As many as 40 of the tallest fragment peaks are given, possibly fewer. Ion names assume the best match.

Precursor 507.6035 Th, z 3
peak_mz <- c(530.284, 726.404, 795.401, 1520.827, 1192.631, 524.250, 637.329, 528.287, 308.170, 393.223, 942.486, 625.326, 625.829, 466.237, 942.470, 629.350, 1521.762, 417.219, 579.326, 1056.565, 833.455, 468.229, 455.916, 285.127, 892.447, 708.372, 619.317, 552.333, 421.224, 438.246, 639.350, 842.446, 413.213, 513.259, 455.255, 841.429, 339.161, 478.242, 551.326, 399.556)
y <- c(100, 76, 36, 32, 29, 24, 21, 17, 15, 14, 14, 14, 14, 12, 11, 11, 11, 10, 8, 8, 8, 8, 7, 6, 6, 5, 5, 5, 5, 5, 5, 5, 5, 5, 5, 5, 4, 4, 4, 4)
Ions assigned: 393.223 y3+ | 530.284 y4+ | 629.350 y5+ | 726.404 y6+ | 841.429 y7+ | 421.224 y7++ | 942.486 y8+ | 528.287 y9++ | 1192.631 y10+ | 625.326 y11++ | 417.219 y11+++ | 466.237 b5+ | 579.326 b6+ | 795.401 b8+ | 892.447 b9+ | 513.259 y4-NH3+ | 708.372 y13-H2O++ | 438.246 a5+ | 551.326 a6+ | 308.170 internal IGH | 625.829 y11++ 13C
Peptide candidates:
  SAIGHLTDPVHFAR, 99%
Molecular formula: C68H105N21O19 | Matched intensity: 69% | Cleavages seen: 9 of 13 | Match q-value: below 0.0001 | Protein's organism: Caulobacter vibrioides

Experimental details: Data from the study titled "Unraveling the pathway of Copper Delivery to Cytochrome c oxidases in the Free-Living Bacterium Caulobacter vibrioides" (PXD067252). Sample species: Caulobacter vibrioides NA1000. The proteins underwent trypsin digestion. Spectra from timsTOF Pro.